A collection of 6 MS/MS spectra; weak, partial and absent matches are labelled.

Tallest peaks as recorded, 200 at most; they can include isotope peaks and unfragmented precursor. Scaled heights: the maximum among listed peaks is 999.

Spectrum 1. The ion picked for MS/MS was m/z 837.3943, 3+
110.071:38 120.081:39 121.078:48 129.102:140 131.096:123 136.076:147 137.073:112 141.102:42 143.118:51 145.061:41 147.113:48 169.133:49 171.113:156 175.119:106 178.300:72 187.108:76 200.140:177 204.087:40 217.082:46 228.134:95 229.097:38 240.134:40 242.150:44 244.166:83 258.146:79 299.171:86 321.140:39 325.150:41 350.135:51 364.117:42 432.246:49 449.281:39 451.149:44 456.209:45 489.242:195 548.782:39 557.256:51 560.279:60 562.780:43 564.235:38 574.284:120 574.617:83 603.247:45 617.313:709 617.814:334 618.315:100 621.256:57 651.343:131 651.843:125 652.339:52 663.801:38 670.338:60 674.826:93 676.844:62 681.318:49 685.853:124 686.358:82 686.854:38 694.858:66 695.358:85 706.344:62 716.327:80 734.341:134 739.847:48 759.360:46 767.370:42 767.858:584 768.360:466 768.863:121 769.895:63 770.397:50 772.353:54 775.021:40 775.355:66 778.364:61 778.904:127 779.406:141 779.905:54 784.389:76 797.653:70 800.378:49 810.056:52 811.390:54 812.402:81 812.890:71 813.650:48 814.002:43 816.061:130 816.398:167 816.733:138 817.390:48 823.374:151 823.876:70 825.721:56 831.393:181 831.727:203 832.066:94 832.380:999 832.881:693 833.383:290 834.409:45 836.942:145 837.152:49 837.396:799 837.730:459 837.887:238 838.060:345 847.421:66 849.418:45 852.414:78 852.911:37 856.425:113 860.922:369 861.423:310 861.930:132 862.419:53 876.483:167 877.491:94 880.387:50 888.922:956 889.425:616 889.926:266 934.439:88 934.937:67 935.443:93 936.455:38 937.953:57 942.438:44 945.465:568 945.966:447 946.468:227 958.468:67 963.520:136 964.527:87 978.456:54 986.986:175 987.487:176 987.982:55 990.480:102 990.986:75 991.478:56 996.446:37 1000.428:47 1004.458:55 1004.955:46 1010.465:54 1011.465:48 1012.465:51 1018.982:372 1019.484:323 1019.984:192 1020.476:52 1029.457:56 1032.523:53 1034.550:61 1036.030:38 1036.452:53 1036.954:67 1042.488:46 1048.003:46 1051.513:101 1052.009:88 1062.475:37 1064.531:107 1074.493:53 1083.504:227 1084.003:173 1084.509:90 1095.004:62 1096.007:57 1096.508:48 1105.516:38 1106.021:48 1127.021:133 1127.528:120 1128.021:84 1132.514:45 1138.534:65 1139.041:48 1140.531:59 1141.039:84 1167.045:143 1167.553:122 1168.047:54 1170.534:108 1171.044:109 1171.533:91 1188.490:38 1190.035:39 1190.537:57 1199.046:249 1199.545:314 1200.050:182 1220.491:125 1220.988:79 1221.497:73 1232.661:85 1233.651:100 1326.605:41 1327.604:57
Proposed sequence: IGSSEM(+15.99)LIEGEDVRVSSTDANER (prob. 99%)
Backbone bonds with an ion: 14 of 22
Ion assignments: 175.119: y1, 489.242: y4, 978.456: y9, 617.313: y11++, 674.826: y12++, 767.858: y14++, 832.380: y15++, 888.922: y16++, 945.465: y17++, 1018.982: y18++, 1083.504: y19++, 1127.021: y20++, 1170.534: y21++, 1199.046: y22++, 171.113: b2, 258.146: b3, 621.256: b6, 734.341: b7, 847.421: b8, 823.374: y15-H2O++, 986.986: y18-CH4SO++, 1010.465: y18-NH3++, 1051.513: y19-CH4SO++, 1074.493: y19-H2O++, 1138.534: y21-CH4SO++, 1167.045: y22-CH4SO++, 1190.035: y22-H2O++, 240.134: b3-H2O, 456.209: b5-H2O, 557.256: b6-CH4SO, 603.247: b6-H2O, 670.338: b7-CH4SO, 716.327: b7-H2O, 1095.004: b21-H2O++, 143.118: a2, 706.344: a7, 816.061: precursor-CH4SO+++, 831.393: precursor-H2O+++, 837.396: precursor+++, 145.061: internal-GS, 187.108: internal-VS, 217.082: internal-SE, 364.117: internal-SEM(+15.99), 451.149: internal-SSEM(+15.99), 617.814: y11++ isotope, 618.315: y11++ 2nd isotope, 768.360: y14++ isotope, 768.863: y14++ 2nd isotope, 816.398: precursor-CH4SO+++ isotope, 816.733: precursor-CH4SO+++ 2nd isotope, 823.876: y15-H2O++ isotope, 831.727: precursor-H2O+++ isotope, 832.066: precursor-H2O+++ 2nd isotope, 832.881: y15++ isotope, 833.383: y15++ 2nd isotope, 837.730: precursor+++ isotope, 838.060: precursor+++ 2nd isotope, 889.425: y16++ isotope, 889.926: y16++ 2nd isotope, 945.966: y17++ isotope, 946.468: y17++ 2nd isotope, 987.487: y18-CH4SO++ isotope, 987.982: y18-CH4SO++ 2nd isotope, 1019.484: y18++ isotope, 1019.984: y18++ 2nd isotope, 1020.476: y18++ 3rd isotope, 1052.009: y19-CH4SO++ isotope, 1084.003: y19++ isotope, 1084.509: y19++ 2nd isotope, 1127.528: y20++ isotope, 1128.021: y20++ 2nd isotope, 1139.041: y21-CH4SO++ isotope, 1167.553: y22-CH4SO++ isotope, 1168.047: y22-CH4SO++ 2nd isotope, 1171.044: y21++ isotope, 1171.533: y21++ 2nd isotope, 1190.537: y22-H2O++ isotope, 1199.545: y22++ isotope, 1200.050: y22++ 2nd isotope

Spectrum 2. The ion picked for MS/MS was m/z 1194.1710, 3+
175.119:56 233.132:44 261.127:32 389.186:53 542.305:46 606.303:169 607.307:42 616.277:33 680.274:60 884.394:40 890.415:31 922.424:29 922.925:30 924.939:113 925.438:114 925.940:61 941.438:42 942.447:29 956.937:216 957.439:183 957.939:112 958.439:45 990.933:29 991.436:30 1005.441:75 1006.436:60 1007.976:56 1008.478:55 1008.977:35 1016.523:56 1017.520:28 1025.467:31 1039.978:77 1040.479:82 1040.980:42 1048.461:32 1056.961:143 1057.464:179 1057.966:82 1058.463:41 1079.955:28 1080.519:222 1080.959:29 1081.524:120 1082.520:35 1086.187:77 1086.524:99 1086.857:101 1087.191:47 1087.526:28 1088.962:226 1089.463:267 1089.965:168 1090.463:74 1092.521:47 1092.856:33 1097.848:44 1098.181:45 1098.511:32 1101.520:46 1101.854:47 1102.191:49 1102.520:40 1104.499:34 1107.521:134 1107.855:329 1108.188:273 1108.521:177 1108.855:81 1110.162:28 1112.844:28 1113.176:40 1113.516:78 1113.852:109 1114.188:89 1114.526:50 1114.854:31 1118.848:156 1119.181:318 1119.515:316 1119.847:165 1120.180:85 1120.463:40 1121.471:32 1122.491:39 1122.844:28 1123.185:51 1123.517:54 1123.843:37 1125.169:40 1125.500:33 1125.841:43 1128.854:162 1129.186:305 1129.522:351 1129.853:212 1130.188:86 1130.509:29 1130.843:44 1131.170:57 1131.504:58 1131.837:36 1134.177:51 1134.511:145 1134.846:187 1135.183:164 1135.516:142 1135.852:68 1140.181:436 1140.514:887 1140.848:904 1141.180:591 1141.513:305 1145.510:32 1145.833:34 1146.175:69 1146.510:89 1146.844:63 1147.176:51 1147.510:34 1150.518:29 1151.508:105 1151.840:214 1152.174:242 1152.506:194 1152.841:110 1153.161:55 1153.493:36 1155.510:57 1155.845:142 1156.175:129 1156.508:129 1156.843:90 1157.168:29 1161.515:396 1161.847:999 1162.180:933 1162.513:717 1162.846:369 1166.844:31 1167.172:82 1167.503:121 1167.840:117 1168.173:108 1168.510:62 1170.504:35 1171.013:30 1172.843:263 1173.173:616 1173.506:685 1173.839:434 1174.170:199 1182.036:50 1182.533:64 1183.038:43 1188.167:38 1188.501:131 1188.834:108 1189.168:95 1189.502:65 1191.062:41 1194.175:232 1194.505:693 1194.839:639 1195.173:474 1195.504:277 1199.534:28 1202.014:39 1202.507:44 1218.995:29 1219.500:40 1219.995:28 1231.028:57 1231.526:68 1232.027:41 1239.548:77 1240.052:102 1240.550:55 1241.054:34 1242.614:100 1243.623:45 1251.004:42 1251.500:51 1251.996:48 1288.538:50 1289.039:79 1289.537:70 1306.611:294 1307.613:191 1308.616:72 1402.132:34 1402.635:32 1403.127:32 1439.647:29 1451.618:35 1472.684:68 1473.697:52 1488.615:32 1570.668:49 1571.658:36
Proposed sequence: unidentified

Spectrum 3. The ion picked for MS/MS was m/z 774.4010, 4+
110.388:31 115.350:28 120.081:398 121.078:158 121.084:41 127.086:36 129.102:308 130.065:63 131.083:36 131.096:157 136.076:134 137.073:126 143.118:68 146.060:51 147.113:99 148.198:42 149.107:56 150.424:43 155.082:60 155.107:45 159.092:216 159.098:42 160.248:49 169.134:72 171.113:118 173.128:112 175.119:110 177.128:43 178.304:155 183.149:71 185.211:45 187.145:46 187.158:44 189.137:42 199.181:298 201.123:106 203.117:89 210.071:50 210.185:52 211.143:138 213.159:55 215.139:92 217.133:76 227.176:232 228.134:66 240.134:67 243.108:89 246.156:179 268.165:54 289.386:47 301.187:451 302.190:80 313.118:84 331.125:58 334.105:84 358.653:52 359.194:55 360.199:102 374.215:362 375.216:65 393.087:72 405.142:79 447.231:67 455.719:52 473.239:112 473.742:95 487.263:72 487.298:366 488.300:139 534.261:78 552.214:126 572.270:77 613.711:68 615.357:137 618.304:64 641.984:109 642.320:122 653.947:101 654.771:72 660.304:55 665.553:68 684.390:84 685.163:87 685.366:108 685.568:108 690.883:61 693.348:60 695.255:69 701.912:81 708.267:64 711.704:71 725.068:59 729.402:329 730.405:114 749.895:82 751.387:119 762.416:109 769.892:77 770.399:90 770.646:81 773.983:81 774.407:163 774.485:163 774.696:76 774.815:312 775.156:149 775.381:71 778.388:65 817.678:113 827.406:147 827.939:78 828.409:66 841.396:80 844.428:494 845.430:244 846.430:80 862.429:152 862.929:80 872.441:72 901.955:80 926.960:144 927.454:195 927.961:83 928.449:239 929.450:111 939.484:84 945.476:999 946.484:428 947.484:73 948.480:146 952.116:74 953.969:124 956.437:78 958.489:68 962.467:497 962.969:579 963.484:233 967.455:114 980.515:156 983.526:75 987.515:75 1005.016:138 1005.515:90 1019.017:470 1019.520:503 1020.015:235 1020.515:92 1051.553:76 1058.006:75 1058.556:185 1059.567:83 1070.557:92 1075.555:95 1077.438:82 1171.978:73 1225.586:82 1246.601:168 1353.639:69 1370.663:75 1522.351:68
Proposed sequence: M(+15.99)ADAFKTSVSGLEKELEALITDNQIQAR (prob. 99%)
Backbone bonds with an ion: 17 of 27
Ion assignments: 175.119: y1, 246.156: y2, 374.215: y3, 487.298: y4, 615.357: y5, 729.402: y6, 844.428: y7, 945.476: y8, 473.239: y8++, 1058.556: y9, 334.105: b3, 405.142: b4, 552.214: b5, 967.455: b9, 1353.639: b13, 862.429: b16++, 926.960: b17++, 618.304: b17+++, 962.467: b18++, 641.984: b18+++, 1019.017: b19++, 1075.555: b20++, 827.406: b23+++, 927.454: y8-H2O, 928.449: y8-NH3, 983.526: y17-H2O++, 155.082: b2-CH4SO, 953.969: b18-NH3++, 769.892: precursor-H2O++++, 774.407: precursor++++, 143.118: internal-GL-CO, 171.113: internal-GL, 187.145: internal-IT-CO, 199.181: internal-LI-CO, 215.139: internal-IT, 227.176: internal-LI, 243.108: internal-NQ, 313.118: internal-TDN-H2O, 331.125: internal-TDN, 120.081: immonium F, 121.084: immonium F isotope, 375.216: y3 isotope, 473.742: y8++ isotope, 488.300: y4 isotope, 642.320: b18+++ isotope, 730.405: y6 isotope, 845.430: y7 isotope, 846.430: y7 2nd isotope, 862.929: b16++ isotope, 929.450: y8-NH3 isotope, 946.484: y8 isotope, 947.484: y8 2nd isotope, 962.969: b18++ isotope, 963.484: b18++ 2nd isotope, 1019.520: b19++ isotope, 1020.015: b19++ 2nd isotope, 1020.515: b19++ 3rd isotope, 1059.567: y9 isotope

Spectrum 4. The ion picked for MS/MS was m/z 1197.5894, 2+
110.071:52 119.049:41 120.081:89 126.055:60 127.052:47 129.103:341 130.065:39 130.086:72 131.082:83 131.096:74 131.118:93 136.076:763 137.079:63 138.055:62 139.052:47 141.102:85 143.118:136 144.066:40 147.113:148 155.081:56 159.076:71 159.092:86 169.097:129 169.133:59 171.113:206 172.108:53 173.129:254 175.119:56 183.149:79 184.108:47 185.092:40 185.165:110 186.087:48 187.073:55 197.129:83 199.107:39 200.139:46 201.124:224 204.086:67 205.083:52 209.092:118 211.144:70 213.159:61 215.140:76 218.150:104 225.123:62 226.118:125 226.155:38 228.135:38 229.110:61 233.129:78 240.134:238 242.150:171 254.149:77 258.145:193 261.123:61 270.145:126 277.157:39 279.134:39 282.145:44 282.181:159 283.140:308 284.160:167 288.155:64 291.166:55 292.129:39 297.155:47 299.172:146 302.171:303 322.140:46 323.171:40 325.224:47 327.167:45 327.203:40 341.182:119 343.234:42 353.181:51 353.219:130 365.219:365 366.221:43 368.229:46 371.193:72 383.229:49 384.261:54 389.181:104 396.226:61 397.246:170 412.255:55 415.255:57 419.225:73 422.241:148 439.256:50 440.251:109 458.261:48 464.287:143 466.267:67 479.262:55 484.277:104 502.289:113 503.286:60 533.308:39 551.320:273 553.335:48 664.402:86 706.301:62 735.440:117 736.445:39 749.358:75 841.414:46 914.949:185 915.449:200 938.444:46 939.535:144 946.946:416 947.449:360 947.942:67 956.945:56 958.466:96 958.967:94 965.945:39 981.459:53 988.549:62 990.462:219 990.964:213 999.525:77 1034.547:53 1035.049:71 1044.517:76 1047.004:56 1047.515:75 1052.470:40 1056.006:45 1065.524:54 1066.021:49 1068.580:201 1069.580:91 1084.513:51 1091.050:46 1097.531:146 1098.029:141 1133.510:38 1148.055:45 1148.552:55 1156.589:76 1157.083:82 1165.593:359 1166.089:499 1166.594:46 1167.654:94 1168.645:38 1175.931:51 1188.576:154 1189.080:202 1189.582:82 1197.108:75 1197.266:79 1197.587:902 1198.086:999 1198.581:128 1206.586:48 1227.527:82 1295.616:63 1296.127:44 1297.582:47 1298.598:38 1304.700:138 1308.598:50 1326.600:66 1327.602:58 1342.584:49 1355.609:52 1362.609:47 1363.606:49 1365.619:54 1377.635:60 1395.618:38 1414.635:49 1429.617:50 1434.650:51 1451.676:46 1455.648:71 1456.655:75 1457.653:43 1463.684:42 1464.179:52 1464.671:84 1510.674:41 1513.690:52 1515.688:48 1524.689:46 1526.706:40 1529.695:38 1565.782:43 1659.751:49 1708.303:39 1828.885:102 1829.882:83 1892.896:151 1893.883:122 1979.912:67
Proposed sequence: SLTLSPDDNM(+15.99)HVEGFALSVFAK (prob. 99%)
Backbone bonds with an ion: 16 of 21
Ion assignments: 147.113: y1, 218.150: y2, 365.219: y3, 464.287: y4, 551.320: y5, 664.402: y6, 735.440: y7, 939.535: y9, 1068.580: y10, 1304.700: y12, 1565.782: y14, 1892.896: y17, 946.946: y17++, 1979.912: y18, 990.462: y18++, 1047.004: y19++, 1097.531: y20++, 201.124: b2, 302.171: b3, 415.255: b4, 502.289: b5, 1227.527: b11, 1326.600: b12, 1455.648: b13, 965.945: b18++, 129.103: y1-H2O, 130.086: y1-NH3, 200.139: y2-H2O, 533.308: y5-H2O, 1828.885: y17-CH4SO, 914.949: y17-CH4SO++, 958.466: y18-CH4SO++, 981.459: y18-H2O++, 1065.524: y20-CH4SO++, 284.160: b3-H2O, 397.246: b4-H2O, 484.277: b5-H2O, 1308.598: b12-H2O, 956.945: b18-H2O++, 173.129: a2, 1298.598: a12, 1165.593: precursor-CH4SO++, 1188.576: precursor-H2O++, 1197.587: precursor++, 419.225: internal-FALS, 110.071: immonium H, 120.081: immonium F, 366.221: y3 isotope, 503.286: b5 isotope, 736.445: y7 isotope, 915.449: y17-CH4SO++ isotope, 947.449: y17++ isotope, 947.942: y17++ 2nd isotope, 958.967: y18-CH4SO++ isotope, 990.964: y18++ isotope, 1047.515: y19++ isotope, 1066.021: y20-CH4SO++ isotope, 1069.580: y10 isotope, 1098.029: y20++ isotope, 1166.089: precursor-CH4SO++ isotope, 1166.594: precursor-CH4SO++ 2nd isotope, 1189.080: precursor-H2O++ isotope, 1189.582: precursor-H2O++ 2nd isotope, 1198.086: precursor++ isotope, 1198.581: precursor++ 2nd isotope, 1327.602: b12 isotope, 1456.655: b13 isotope, 1457.653: b13 2nd isotope, 1829.882: y17-CH4SO isotope, 1893.883: y17 isotope

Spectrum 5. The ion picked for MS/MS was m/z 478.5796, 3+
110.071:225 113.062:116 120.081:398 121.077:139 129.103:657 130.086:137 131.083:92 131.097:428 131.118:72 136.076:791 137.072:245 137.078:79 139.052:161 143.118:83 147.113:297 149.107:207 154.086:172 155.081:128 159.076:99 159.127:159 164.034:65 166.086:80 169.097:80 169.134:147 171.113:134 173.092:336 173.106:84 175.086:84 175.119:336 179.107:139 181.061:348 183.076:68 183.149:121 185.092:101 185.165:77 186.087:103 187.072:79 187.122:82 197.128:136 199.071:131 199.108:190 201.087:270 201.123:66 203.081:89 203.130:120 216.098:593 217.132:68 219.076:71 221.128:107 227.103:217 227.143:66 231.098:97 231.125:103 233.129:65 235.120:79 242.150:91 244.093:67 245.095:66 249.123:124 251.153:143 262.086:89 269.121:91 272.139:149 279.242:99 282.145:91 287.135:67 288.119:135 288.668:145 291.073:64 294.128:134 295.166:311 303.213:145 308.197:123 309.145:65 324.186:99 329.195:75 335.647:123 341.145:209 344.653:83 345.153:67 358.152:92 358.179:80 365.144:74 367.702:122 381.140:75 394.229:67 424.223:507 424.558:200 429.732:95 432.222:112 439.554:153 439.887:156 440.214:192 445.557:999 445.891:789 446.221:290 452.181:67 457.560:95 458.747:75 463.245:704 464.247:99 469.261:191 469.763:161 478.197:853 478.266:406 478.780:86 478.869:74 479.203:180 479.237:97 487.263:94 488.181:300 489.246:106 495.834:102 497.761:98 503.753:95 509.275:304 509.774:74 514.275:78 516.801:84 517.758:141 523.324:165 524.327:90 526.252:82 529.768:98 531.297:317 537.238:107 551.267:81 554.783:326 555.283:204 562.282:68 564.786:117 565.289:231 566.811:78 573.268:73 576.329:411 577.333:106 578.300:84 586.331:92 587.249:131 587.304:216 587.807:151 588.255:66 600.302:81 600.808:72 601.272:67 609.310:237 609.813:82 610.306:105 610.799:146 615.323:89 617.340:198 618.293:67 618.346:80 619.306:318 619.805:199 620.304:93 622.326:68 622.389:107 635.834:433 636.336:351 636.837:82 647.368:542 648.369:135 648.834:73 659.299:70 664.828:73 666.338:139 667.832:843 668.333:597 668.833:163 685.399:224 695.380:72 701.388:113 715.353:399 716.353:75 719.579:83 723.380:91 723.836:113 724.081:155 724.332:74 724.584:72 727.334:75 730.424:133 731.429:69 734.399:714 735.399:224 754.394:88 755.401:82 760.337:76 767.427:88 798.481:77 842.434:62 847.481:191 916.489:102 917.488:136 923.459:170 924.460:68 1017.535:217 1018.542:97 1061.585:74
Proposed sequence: VPENM(+15.99)LSAIC(+57.02)KR (prob. 99%)
Backbone bonds with an ion: 11 of 11
Ion assignments: 175.119: y1, 303.213: y2, 463.245: y3, 576.329: y4, 288.668: y4++, 647.368: y5, 324.186: y5++, 734.399: y6, 367.702: y6++, 847.481: y7, 497.761: y8++, 554.783: y9++, 619.306: y10++, 667.832: y11++, 445.557: y11+++, 197.128: b2, 440.214: b4, 587.249: b5, 489.246: y8-NH3++, 587.304: y10-CH4SO++, 635.834: y11-CH4SO++, 636.336: b6-CH4SO, 169.134: a2, 341.145: internal-PEN, 345.153: internal-AIC(+57.02), 488.181: internal-PENM(+15.99), 601.272: internal-PENM(+15.99)L, 445.891: y11+++ isotope, 446.221: y11+++ 2nd isotope, 464.247: y3 isotope, 555.283: y9++ isotope, 577.333: y4 isotope, 587.807: y10-CH4SO++ isotope, 588.255: b5 isotope, 619.805: y10++ isotope, 620.304: y10++ 2nd isotope, 648.369: y5 isotope, 668.333: y11++ isotope, 668.833: y11++ 2nd isotope, 735.399: y6 isotope

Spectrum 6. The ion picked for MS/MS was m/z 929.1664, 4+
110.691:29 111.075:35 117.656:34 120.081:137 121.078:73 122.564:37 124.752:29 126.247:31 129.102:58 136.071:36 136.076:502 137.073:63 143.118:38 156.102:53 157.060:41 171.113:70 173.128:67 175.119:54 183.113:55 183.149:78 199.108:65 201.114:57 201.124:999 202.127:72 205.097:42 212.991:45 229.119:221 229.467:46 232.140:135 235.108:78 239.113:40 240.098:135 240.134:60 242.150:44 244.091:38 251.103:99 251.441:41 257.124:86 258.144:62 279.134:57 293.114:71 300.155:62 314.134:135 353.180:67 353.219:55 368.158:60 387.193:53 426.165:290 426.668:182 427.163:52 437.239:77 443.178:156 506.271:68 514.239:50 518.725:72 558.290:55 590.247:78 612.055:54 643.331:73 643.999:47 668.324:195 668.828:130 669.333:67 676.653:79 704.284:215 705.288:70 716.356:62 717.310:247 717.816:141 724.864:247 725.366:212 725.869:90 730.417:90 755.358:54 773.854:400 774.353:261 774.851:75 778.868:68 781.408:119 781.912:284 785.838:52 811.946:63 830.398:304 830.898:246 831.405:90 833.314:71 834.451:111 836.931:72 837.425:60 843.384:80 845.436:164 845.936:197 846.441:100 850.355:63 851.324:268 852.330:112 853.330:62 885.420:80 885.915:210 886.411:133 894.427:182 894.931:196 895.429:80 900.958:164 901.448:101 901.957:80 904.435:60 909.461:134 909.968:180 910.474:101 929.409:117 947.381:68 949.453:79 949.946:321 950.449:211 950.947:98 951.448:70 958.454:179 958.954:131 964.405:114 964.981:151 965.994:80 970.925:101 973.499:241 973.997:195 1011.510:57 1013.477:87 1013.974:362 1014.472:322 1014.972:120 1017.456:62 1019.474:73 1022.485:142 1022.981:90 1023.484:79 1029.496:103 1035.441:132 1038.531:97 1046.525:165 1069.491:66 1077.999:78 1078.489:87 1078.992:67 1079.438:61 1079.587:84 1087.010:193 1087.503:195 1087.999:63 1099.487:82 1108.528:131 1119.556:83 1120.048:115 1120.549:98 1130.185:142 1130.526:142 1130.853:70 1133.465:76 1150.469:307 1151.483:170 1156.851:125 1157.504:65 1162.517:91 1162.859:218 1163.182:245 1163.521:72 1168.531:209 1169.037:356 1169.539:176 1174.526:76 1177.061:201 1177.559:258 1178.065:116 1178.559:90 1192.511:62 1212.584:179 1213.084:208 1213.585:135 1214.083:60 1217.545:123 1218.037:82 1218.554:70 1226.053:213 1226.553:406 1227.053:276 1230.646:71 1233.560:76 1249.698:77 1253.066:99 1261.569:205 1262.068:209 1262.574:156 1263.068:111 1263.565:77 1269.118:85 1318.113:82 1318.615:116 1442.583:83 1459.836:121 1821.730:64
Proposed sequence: no reliable match

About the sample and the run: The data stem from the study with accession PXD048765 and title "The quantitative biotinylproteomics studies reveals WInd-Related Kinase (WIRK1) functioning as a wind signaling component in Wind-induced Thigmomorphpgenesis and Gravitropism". The origin of the sample is Arabidopsis thaliana. Aerial tissue urea extraction, streptavidin enrichment of biotinylproteins, SDS-PAGE in-gel trypsin digestion, streptavidin enrichment of biotinylpeptides, C18 nanoLC, Orbitrap Fusion Lumos, HCD, data-dependent acquisition. Acquired on Orbitrap Fusion Lumos.